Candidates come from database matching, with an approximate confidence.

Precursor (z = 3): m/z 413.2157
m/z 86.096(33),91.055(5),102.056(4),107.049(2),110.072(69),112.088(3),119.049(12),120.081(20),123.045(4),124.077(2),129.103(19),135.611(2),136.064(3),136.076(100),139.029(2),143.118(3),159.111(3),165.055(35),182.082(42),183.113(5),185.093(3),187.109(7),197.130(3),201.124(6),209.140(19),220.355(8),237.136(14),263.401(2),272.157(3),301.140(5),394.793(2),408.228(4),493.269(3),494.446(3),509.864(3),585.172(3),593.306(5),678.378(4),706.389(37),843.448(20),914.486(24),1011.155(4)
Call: HVIENLHAAAY (very strong, 99%)
Modified residues: none | Calculated monoisotopic mass: 1236.6251 Da | Mass error: +0.1 ppm | Matched intensity: 67% | Bond coverage: 7 of 10 | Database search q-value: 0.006 | From protein: Cytochrome b-c1 complex subunit 2, mitochondrial (UQCRC2, P22695) | Protein positions: 172-182 | Taxon: Homo sapiens | Order not fixed by the main ion series: H1-V2, I3-N5
Ions assigned: 86.096 = L/I immonium | 102.056 = E immonium | 110.072 = H immonium | 136.076 = Y immonium | 182.082 = y1 | 209.140 = a2 | 237.136 = b2 | 493.269 = b9^2 | 593.306 = b5 | 706.389 = b6 | 843.448 = b7 | 914.486 = b8

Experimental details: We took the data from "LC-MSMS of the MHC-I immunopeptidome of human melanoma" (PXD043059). The sample was prepared from Homo sapiens. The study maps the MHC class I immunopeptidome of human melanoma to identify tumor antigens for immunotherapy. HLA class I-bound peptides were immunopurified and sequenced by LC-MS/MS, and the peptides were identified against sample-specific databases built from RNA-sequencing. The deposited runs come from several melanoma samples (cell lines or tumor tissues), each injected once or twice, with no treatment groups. The sample: extract: MHC class I immunoprecipitated peptides. Which protease was used? None; the peptides were measured undigested. Mass spectrometer used: orbitrap.